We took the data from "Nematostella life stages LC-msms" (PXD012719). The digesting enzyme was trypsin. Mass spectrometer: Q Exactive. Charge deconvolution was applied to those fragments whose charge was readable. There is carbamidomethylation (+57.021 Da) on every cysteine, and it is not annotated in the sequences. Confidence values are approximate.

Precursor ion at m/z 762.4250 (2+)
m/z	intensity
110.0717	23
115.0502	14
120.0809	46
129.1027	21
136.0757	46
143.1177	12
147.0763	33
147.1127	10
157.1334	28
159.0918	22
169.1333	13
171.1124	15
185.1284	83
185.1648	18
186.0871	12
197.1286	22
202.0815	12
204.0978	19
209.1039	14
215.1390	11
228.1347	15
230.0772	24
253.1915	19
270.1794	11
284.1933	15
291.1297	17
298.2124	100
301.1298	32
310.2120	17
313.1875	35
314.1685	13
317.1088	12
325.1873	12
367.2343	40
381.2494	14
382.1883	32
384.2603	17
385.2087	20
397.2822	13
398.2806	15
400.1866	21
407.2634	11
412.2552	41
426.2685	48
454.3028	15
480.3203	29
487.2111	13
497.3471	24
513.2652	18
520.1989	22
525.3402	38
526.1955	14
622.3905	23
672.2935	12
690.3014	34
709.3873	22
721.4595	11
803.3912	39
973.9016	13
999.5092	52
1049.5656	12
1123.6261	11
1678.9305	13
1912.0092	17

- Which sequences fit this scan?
  ALLVGAPVIGLNDSGGA - 99%

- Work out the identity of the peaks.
  y2 147.08, y3 204.10, y4 291.13, y6 520.20, y8 690.30, y9 803.39, y11 999.51, b2 185.13, b3 298.21, b4 397.28, b5 454.30, b6 525.34, b7 622.39, b8 721.46, y3-H2O 186.09, y8-H2O 672.29, a2 157.13, a6 497.35, int. SGG 202.08, int. VGA 228.13, int. LVG 270.18, int. PVI 310.21, int. NDS 317.11, int. VGAP 325.19, int. PVIG 367.23, int. APVI 381.25, int. PVIGL 480.32

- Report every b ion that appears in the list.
  b2, b3, b4, b5, b6, b7 and b8.

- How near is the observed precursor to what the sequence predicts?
  Taking 762.4250 as the calculated m/z, the error equals 0.0 ppm.

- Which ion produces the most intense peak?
  m/z 298.2124 is b3: the first 3 residues (ALL), charge 1+.

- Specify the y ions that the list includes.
  y2, y3, y4, y6, y8, y9 and y11.